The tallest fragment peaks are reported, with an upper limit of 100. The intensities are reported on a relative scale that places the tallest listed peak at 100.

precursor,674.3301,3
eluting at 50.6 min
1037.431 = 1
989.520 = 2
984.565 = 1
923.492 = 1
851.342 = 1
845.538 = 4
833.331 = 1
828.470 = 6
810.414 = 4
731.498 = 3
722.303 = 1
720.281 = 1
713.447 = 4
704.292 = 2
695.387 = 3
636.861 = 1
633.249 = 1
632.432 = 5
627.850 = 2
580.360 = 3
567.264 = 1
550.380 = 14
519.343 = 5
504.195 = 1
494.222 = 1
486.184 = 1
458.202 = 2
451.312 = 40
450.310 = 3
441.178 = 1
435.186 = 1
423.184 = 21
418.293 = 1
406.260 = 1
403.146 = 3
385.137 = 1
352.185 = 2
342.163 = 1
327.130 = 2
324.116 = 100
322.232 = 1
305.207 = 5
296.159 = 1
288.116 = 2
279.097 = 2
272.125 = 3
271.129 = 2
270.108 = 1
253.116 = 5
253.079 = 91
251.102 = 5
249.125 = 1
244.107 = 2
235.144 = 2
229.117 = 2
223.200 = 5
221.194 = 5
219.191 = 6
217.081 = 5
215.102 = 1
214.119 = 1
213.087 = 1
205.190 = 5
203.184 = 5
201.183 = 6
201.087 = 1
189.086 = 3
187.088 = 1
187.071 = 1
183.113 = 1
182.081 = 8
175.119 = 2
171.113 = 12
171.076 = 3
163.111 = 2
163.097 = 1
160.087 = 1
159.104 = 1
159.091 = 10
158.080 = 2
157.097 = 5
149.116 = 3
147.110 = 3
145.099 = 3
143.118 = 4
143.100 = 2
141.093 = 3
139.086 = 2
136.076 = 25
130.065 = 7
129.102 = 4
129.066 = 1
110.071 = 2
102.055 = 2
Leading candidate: TDADTFAEWGVDYVK[iTRAQ8plex]
ID confidence: high, 99%
Calculated monoisotopic mass: 2019.9732 Da
Precursor error: -2.4 ppm
Share of listed intensity explained: 25%
Bonds covered: 11 of 14
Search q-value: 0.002
Protein match: Alpha-galactosidase (C7M84_008819, A0A3R7M4M2)
Location: 251-265
Stretches of unproven order: T1-D2, F6-A7, G10-V11
Assigned peaks: 451.312 y1, 550.380 y2, 713.447 y3, 828.470 y4, 984.565 y6, 217.081 b2, 288.116 b3, 403.146 b4, 504.195 b5, 722.303 b7, 851.342 b8, 1037.431 b9, 270.108 b3-H2O, 385.137 b4-H2O, 486.184 b5-H2O, 633.249 b6-H2O, 704.292 b7-H2O, 833.331 b8-H2O, 189.086 a2, 272.125 internal-GVD, 435.186 internal-ADTF, 458.202 internal-WGVD, 102.055 imm. E, 136.076 imm. Y, 159.091 imm. W

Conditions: Species sampled: Penaeus vannamei. The proteins underwent trypsin digestion. Instrument used: Q Exactive HF.